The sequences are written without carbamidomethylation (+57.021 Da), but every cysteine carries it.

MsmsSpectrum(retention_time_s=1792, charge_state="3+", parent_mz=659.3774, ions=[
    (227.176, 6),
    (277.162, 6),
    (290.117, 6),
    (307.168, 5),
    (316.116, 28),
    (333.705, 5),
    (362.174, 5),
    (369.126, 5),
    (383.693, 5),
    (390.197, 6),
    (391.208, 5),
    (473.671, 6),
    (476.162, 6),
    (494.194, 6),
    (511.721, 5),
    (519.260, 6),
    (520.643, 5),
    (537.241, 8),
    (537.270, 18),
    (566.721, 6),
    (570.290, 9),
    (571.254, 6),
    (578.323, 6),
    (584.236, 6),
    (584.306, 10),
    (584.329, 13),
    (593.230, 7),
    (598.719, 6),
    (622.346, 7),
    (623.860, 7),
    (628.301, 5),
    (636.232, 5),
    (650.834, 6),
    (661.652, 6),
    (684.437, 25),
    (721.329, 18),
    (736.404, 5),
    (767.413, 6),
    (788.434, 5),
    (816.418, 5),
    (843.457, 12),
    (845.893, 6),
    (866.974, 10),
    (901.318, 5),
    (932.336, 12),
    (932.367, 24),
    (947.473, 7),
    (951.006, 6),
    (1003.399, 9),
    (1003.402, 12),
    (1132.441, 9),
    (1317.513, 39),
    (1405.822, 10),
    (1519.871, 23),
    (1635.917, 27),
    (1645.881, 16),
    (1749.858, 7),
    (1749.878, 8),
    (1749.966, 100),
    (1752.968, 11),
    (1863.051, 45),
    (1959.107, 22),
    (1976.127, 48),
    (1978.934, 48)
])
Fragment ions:
684.437 y7+
1635.917 y16+
1749.966 y17+ +N
1863.051 y18+ +L
227.176 b2+ +LL
570.290 b5+ +NDN
866.974 y17-NH3++
1976.127 prec+
Possible identities: {"LLNDNGLRPAVEPLKAGAK": 0.90}
Modifications: none; Elemental formula: C87H150N26O26; Mass error: -5.6 ppm; Explained intensity: 33%; Protein match: Outer membrane protein assembly factor BamD (bamD, Q9A6U9); Residues: 253-271; Neutral mass: 1975.110 Da; Order not shown by the fragments: D4-N5, G6-E12, P13-K19

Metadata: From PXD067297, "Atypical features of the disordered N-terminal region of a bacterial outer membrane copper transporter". Sample organism: Caulobacter vibrioides NA1000. The protease used was trypsin. Instrument used: timsTOF Pro.